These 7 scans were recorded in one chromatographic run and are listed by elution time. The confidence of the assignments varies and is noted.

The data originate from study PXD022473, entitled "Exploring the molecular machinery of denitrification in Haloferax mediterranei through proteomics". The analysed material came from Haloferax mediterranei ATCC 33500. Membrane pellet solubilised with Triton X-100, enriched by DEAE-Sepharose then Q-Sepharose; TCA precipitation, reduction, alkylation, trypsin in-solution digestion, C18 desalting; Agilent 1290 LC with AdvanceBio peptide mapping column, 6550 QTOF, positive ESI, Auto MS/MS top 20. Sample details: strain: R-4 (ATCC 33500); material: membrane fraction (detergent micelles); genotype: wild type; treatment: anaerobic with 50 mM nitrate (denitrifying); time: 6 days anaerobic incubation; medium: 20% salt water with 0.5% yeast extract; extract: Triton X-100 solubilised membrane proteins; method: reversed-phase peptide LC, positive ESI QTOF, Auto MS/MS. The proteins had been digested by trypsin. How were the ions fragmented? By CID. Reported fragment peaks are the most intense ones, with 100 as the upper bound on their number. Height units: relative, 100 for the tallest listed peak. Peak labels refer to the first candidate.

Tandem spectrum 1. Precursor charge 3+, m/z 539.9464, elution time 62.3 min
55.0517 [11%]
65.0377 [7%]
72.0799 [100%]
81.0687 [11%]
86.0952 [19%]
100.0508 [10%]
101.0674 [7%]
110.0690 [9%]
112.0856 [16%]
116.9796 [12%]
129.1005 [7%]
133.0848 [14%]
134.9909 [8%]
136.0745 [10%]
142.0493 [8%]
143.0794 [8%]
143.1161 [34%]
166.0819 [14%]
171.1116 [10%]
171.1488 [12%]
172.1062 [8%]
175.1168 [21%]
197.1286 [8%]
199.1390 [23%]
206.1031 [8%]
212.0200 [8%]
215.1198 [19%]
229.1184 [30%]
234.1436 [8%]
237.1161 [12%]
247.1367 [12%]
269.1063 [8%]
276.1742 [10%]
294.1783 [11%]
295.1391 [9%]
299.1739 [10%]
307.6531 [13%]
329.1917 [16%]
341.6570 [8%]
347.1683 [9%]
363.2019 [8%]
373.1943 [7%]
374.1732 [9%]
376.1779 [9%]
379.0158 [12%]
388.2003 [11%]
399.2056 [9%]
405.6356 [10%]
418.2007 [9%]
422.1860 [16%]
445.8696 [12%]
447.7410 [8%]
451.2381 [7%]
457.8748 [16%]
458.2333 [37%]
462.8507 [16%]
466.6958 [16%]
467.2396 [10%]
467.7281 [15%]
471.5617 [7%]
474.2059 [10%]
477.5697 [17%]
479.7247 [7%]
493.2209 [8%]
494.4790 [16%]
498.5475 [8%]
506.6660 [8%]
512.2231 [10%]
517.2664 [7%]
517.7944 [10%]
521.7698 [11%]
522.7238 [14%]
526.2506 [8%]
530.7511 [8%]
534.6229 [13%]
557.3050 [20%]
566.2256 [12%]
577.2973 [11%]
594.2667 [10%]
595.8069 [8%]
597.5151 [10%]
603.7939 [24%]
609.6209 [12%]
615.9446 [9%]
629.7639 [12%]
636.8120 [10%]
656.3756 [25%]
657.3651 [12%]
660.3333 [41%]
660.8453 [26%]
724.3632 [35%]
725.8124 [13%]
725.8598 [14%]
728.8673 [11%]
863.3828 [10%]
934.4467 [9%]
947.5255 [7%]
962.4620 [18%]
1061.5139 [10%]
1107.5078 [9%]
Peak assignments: Imm-V at 72.0799, y12²⁺ at 660.3333, y4 at 458.2333, y13²⁺ at 724.3632, a2 at 143.1161, y6 at 656.3756, y11²⁺ at 603.7939, y1 at 175.1168, y5 at 557.3050, Imm-L/I at 86.0952, b9 at 962.4620, Imm-R-NH3 at 112.0856, y3 at 329.1917, b3 at 299.1739, b10 at 1061.5139, b8 at 863.3828, b2 at 171.1116
Best hit: GLQLEDNAVVVEGPR with a sodium ion in place of a proton (+21.982 Da); the site is not settled
Match confidence: 0.90

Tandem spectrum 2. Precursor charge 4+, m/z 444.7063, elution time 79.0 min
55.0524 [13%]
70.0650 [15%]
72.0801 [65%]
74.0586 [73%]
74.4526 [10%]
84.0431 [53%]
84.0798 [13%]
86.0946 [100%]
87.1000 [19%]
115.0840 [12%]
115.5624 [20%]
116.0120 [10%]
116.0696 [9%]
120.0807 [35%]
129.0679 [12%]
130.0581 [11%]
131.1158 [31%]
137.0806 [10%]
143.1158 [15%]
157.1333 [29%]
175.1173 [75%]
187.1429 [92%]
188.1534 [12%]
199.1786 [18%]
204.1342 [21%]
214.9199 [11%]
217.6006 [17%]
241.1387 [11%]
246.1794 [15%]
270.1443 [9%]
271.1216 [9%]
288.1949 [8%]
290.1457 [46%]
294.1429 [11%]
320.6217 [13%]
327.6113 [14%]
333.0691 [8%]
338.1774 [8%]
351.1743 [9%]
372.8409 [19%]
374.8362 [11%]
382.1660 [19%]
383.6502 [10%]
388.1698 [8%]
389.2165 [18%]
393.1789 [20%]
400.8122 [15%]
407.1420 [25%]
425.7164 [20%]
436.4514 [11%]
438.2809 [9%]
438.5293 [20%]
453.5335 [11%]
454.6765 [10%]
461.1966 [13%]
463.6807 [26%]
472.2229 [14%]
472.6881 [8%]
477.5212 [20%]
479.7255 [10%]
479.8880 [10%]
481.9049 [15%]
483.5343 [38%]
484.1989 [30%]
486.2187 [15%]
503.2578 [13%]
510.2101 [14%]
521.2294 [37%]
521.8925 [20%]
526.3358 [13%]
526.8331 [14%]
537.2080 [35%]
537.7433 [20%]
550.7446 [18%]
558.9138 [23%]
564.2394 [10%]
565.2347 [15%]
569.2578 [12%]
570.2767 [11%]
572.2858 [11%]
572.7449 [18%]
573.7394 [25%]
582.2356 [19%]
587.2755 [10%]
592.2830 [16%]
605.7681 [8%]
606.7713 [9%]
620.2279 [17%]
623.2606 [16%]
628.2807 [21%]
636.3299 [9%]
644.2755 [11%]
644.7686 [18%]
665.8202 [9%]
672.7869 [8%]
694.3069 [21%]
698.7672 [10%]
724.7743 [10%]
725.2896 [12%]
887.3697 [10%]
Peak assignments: Imm-L/I at 86.0946, a2 at 187.1429, y1 at 175.1173, a1 at 74.0586, Imm-V at 72.0801, y2 at 290.1457, Imm-F at 120.0807, y7²⁺ at 425.7164, y3 at 389.2165, y11²⁺ at 644.7686, y4-NH3 at 486.2187, y4 at 503.2578, y5-NH3²⁺ at 294.1429, y5-NH3 at 587.2755
Best hit: TLIC[+57.0215]GDDLFVTNVDR, carrying a calcium ion in place of two protons (+37.947 Da) at an undetermined site
Match confidence: 0.40

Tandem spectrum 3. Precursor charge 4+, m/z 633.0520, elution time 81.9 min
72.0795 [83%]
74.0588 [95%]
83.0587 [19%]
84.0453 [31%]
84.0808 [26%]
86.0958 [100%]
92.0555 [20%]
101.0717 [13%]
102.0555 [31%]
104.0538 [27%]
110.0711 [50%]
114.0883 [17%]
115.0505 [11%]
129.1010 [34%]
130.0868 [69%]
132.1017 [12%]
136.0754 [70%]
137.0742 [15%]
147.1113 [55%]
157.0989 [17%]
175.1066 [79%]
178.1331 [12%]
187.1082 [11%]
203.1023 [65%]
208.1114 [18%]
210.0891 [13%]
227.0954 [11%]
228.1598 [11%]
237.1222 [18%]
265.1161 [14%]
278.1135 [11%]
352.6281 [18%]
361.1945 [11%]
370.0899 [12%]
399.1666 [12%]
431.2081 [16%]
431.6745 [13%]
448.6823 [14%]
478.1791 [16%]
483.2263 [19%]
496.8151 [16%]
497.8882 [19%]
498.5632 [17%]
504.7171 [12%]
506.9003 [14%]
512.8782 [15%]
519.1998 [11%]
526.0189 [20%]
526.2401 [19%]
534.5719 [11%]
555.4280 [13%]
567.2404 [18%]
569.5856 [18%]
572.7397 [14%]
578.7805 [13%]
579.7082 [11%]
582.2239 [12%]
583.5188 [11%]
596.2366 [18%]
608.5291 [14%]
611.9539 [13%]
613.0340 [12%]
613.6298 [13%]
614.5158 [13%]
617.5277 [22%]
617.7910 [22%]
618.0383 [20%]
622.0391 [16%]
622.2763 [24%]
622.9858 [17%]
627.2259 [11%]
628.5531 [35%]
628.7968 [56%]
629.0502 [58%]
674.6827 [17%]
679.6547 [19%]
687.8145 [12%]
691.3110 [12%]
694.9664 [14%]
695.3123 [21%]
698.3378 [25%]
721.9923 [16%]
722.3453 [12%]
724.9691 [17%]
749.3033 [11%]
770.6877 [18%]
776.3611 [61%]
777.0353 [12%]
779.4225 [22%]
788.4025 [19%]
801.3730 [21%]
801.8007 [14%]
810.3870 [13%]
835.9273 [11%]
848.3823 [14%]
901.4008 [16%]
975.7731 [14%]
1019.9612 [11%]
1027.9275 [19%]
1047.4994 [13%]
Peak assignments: none
Best hit: unassigned

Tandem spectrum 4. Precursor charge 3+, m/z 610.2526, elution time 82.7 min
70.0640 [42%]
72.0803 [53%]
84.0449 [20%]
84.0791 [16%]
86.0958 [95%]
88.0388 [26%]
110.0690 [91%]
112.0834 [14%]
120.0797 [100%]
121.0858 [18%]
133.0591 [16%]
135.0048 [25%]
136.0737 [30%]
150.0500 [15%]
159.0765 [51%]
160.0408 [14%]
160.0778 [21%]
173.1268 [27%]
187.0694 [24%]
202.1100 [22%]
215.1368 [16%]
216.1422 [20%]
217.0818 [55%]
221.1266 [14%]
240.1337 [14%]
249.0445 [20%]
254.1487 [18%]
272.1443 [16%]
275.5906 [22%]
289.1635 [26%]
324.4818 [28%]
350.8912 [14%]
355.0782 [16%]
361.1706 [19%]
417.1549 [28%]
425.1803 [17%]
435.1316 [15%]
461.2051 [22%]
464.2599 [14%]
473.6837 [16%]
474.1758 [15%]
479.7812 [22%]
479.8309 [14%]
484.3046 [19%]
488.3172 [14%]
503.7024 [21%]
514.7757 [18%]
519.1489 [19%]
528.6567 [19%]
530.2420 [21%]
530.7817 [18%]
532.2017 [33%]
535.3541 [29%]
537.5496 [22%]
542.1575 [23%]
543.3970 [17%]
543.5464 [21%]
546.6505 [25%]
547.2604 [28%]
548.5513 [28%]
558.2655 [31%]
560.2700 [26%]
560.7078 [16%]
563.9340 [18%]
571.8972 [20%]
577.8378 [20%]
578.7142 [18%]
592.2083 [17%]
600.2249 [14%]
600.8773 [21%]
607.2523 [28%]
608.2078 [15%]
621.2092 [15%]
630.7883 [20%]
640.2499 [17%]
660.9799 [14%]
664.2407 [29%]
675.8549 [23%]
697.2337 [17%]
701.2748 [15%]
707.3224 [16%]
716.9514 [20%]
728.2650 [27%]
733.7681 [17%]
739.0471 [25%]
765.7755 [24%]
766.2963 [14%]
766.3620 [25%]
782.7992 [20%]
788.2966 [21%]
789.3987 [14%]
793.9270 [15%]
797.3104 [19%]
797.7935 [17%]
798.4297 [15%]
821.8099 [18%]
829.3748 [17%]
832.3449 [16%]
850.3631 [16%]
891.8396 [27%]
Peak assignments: none
Best hit: unassigned

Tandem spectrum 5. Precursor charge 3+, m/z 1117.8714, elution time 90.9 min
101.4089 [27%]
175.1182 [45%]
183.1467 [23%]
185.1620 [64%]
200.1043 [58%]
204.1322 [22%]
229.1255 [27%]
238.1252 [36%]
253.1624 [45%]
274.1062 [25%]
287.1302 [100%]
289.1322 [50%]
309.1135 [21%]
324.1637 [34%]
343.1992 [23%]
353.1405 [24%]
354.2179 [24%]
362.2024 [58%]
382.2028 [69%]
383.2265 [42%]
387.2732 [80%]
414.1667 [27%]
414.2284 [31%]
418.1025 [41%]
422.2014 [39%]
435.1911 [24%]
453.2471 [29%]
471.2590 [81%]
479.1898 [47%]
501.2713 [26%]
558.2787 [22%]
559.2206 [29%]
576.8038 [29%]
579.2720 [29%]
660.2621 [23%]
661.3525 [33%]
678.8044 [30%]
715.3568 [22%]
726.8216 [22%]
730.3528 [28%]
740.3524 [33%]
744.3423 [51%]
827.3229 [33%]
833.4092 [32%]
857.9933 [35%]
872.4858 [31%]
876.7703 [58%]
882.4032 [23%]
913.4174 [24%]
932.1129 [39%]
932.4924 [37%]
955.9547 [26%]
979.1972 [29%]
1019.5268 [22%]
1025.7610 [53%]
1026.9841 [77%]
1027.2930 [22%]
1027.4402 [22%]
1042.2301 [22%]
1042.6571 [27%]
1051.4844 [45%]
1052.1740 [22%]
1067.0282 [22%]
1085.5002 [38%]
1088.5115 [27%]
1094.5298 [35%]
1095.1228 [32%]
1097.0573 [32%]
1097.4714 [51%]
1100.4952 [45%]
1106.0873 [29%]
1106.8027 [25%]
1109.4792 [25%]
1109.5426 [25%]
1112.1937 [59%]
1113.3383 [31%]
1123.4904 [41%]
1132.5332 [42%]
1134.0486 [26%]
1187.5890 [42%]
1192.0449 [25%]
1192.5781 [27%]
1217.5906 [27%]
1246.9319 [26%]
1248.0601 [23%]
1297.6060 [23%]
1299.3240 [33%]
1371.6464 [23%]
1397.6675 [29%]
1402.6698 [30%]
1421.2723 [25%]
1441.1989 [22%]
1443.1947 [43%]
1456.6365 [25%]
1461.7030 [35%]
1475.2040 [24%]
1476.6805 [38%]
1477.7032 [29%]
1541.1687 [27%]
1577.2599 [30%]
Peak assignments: none
Best hit: unknown

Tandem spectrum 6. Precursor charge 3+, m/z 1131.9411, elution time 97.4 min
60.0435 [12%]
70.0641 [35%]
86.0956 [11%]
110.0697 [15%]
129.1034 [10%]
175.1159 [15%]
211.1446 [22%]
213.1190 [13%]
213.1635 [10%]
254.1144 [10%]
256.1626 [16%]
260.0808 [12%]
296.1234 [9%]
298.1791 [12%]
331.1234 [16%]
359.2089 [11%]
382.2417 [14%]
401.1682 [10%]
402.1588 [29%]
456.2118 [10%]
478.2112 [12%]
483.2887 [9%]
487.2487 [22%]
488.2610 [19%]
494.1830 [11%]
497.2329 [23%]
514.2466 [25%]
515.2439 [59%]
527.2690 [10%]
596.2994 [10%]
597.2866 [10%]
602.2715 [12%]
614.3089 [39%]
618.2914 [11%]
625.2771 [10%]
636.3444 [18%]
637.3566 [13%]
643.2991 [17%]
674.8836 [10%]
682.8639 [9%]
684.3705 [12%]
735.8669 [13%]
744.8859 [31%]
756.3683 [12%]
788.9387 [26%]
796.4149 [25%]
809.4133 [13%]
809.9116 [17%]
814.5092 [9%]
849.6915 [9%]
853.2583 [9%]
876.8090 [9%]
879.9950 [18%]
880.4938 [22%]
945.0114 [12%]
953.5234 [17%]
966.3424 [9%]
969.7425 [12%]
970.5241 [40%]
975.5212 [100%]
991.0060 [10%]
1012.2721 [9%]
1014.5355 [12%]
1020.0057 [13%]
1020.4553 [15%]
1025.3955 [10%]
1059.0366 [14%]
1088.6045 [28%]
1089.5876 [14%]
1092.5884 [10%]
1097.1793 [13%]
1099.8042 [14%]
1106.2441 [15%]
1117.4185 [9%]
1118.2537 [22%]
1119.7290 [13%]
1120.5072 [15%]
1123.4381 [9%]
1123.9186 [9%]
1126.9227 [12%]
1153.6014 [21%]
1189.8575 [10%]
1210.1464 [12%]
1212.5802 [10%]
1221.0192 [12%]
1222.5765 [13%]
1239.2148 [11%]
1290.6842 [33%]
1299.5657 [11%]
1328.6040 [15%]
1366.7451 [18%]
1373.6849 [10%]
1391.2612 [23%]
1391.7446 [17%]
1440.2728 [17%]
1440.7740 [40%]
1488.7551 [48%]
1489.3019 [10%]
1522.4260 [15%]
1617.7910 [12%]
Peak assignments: y9 at 975.5212, b6 at 515.2439, y14 at 1488.7551, y26²⁺ iso1 at 1440.7740, b10 at 970.5241, b7 at 614.3089, Imm-P at 70.0641, y23²⁺ at 1290.6842, y14²⁺ at 744.8859, b5 at 402.1588, y10 at 1088.6045, b15²⁺ at 788.9387, internal-PSSEI at 514.2466, b9-H2O at 796.4149, b6-H2O at 497.2329, a6 at 487.2487, internal-PL at 211.1446, b17-NH3²⁺ at 880.4938, b22²⁺ at 1153.6014, y9²⁺ at 488.2610, b17-H2O²⁺ at 879.9950, y6 at 636.3444, b13 at 1366.7451, y26²⁺ at 1440.2728, y15²⁺ iso1 at 809.9116, b18²⁺ at 953.5234, internal-AAI at 256.1626, b4 at 331.1234, y1 at 175.1159, internal-K[+43.0058]PL at 382.2417, internal-PLSIEP at 637.3566, y15²⁺ at 809.4133, a1 at 60.0435, b18-NH3²⁺ at 945.0114, y19²⁺ at 1014.5355, y15 at 1617.7910, b23²⁺ at 1210.1464, Imm-L/I at 86.0956, b7-H2O at 596.2994, y13-H2O at 1373.6849, internal-EPSS at 401.1682
Best hit: SGDAAIVTVRPQK[+43.0058]PLSIEPSSEIPELGSFAVR
Match confidence: 0.35

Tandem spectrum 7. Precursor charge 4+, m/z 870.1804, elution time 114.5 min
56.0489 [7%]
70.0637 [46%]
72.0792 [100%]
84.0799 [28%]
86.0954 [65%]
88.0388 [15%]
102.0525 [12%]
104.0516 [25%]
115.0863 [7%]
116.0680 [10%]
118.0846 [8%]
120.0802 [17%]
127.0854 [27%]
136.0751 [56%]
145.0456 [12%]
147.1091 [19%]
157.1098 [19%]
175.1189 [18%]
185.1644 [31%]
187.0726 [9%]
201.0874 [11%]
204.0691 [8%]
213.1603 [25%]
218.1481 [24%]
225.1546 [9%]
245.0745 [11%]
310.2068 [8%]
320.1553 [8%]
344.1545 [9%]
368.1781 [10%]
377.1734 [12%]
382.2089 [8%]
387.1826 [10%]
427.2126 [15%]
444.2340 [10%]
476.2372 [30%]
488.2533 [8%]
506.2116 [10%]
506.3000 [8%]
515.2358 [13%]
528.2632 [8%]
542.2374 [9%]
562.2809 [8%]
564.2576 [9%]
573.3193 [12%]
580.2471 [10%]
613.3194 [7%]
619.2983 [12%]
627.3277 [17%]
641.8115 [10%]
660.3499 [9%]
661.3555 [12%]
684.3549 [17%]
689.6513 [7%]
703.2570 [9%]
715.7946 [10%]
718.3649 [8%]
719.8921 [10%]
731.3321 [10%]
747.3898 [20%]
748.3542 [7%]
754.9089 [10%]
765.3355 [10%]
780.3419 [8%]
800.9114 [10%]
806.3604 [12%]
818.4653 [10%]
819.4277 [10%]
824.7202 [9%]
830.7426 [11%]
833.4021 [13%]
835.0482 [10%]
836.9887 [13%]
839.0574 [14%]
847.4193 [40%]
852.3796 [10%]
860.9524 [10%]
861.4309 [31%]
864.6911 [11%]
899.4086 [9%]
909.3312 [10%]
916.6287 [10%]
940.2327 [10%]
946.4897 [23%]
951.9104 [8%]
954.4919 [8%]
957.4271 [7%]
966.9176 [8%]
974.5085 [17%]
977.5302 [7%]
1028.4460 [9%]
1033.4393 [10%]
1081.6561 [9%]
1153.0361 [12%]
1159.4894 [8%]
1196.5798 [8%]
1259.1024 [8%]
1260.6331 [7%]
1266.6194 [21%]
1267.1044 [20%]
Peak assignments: Imm-V at 72.0792, Imm-L/I at 86.0954, Imm-Y at 136.0751, Imm-P at 70.0637, b8 at 847.4193, y8 at 861.4309, a2 at 185.1644, y4 at 476.2372, Imm-K-NH3 at 84.0799, Imm-M at 104.0516, b2 at 213.1603, y2 at 218.1481, b9 at 946.4897, y22²⁺ at 1266.6194, y7 at 747.3898, b7 at 684.3549, y9 at 974.5085, b6 at 627.3277, Imm-D at 88.0388, y20-NH3²⁺ at 1153.0361, y10²⁺ at 573.3193, internal-EA at 201.0874, internal-DE at 245.0745, a8 at 819.4277, y6 at 660.3499, internal-AD at 187.0726, b5 at 528.2632, y11 at 1260.6331
Best hit: IVADEVGYVPLSEDTQQEMLDK[+43.0058]LNSAIEEAK
Match confidence: 0.40